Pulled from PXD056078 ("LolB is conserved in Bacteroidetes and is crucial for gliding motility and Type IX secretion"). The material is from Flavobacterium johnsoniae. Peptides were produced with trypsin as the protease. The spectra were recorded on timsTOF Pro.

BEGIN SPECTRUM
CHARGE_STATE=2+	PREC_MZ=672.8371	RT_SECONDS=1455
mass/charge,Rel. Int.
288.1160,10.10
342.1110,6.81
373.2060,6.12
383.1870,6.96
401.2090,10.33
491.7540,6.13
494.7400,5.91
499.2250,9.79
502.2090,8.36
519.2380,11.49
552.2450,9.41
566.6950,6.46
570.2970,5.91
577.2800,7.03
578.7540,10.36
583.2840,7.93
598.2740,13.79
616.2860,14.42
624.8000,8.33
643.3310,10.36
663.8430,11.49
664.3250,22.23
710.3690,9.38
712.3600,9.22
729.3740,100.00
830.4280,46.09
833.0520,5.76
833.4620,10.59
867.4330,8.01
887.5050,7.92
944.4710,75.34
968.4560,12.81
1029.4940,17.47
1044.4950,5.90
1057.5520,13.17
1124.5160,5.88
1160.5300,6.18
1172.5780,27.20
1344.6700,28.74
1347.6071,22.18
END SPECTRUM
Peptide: TADINTPLNEEK
Conf.: 0.99
Modified residues: none
Precursor mass error: +2.1 ppm
Explained intensity: 67%
Bonds covered: 6 of 11
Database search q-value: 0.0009
Protein: Iron complex outermembrane recepter protein (SAMN05444388_10524, A0A1M5NJI6)
Species: Flavobacterium johnsoniae
Neutral mass: 1343.660 Da
Peptide ends: one end was not made by the enzyme
Assigned peaks:
y6 729.3740
y8 944.4710
y7 830.4280
precursor 1344.6700
y10 1172.5780
precursor-NH3^2 664.3250
b6 616.2860
b6-H2O 598.2740
y9 1057.5520
precursor-H2O^2 663.8430
y4 519.2380
b4 401.2090
b3 288.1160
y6-NH3 712.3600
y4-NH3 502.2090
b4-H2O 383.1870
a4 373.2060